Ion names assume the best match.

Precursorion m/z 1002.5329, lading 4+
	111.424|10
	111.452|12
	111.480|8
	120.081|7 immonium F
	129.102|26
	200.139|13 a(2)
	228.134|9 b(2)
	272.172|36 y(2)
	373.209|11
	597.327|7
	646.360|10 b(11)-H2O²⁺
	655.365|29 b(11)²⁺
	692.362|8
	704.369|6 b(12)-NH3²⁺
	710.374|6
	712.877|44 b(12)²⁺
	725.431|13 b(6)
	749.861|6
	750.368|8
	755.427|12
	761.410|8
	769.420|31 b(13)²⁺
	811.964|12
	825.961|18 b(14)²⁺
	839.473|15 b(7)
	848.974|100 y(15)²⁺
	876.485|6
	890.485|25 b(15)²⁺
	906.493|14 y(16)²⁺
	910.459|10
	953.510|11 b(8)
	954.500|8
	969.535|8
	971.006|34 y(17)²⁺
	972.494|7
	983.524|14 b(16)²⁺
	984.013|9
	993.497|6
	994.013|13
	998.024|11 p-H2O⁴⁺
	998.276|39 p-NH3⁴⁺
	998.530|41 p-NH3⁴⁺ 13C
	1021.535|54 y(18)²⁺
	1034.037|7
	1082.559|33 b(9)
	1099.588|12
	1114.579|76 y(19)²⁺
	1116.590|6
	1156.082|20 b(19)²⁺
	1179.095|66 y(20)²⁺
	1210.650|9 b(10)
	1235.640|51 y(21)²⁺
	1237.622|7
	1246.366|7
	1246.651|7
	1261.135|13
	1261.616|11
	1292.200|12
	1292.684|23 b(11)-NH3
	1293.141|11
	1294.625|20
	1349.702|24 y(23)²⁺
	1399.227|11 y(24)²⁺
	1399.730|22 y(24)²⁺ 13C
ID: NIVRELNNEKVDILEWTEDPVTFVREALSPVEPR
Probability correct: 99%
Mods: none; Chemical formula: C178H284N48O57; Calculated monoisotopic mass: 4006.0800 Da; Precursor error: +5.6 ppm; Explained intensity: 75%; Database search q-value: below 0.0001; Source protein: Transcription termination/antitermination protein NusA (nusA, B2UQQ4); Position in protein: 265-298; Taxon: Akkermansia muciniphila; Measured neutral mass: 4006.102 Da; Residues whose order the peaks leave open: N1-I2, V3-L6, P20-E32, P33-R34

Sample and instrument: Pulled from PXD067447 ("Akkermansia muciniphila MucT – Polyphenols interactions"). The sample was sourced from Akkermansia muciniphila ATCC BAA-835. The sample: strain: MucT (ATCC BAA-835); material: cells; medium: basal medium; treatment: vehicle control; time: 21 h. Digested with trypsin. The instrument in this experiment was Orbitrap Exploris 480; ions were fragmented by HCD.